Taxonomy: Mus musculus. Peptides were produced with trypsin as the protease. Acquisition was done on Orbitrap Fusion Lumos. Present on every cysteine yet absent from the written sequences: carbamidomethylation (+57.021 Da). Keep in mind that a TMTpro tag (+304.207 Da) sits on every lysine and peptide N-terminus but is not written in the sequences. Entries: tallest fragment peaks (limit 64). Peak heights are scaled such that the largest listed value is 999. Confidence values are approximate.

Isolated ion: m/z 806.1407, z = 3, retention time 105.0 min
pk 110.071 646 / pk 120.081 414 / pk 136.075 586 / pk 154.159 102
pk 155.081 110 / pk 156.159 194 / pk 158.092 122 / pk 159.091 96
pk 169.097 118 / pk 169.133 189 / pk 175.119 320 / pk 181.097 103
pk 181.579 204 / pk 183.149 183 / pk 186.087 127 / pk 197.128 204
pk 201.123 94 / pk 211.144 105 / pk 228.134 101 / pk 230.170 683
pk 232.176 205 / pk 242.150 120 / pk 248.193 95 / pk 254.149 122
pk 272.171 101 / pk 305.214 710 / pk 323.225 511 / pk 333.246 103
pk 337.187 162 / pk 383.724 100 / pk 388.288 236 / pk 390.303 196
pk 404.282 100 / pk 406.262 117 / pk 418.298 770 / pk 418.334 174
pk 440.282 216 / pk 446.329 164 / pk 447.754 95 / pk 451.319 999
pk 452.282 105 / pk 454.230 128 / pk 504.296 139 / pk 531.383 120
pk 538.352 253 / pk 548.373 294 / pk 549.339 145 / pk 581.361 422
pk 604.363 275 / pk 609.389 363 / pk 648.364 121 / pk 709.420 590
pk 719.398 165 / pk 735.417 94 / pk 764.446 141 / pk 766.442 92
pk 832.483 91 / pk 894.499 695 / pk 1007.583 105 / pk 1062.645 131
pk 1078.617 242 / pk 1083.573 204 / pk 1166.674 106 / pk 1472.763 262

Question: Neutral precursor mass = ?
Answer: 2415.400 Da = 3 × (m/z − 1.00728).

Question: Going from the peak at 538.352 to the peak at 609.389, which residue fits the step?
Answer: They sit 71.037 apart, and that matches alanine (A) (residue mass 71.037).

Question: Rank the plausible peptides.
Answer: IYQGQLAYLPVGTVASK
Confidence: secure, 99%

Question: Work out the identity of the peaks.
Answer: y1+ 451.319; y2+ 538.352; y3+ 609.389; y8+ 1062.645; b1+ 418.298; b2+ 581.361; b3+ 709.420; b4+ 766.442; b5+ 894.499; b6+ 1007.583; b7+ 1078.617; a1+ 390.303; int PVG 254.149; imm(Y) 136.075; intact tag 305.214

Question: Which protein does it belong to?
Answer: Sphingosine kinase 1 (Sphk1, Q8CI15), residues 205 to 221.

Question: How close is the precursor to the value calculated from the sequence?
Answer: Referenced to the computed m/z of 806.1414, the error is -0.8 ppm.

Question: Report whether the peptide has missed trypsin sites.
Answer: The peptide contains none.